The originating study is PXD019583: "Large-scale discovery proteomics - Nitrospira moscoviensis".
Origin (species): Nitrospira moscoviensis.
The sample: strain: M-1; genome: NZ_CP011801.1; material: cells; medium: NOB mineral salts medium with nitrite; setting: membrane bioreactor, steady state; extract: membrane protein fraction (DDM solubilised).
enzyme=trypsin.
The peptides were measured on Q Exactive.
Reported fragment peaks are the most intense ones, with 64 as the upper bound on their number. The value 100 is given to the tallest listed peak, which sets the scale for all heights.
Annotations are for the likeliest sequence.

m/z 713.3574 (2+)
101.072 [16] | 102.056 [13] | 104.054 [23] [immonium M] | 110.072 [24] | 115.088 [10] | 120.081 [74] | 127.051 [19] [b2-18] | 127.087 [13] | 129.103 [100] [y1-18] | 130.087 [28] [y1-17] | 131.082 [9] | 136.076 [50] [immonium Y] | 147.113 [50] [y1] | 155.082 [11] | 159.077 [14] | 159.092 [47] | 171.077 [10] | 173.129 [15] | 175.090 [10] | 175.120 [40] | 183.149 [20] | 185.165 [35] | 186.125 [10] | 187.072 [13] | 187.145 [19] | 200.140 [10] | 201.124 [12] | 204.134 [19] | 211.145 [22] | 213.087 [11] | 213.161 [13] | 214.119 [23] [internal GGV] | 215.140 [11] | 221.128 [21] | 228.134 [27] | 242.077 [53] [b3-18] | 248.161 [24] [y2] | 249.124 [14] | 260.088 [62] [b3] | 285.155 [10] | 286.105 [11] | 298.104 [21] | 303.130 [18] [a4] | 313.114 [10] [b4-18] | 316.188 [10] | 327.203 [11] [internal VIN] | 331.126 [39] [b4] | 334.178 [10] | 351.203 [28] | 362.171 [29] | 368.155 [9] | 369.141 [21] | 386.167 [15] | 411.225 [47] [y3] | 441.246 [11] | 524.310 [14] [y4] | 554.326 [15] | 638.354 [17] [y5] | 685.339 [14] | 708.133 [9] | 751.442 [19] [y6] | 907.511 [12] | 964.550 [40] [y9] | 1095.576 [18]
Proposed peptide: GSDAMGGVINIYTK (very high, 99%)
Calculated mass: 1424.6970 Da
Matched intensity: 45%
Cleavages seen: 9 of 13
From protein: Putative Vitamin B12 transporter BtuB (NITMOv2_1830, A0A0K2GBC1)
Position in protein: 154-167
Observed mass: 1424.700 Da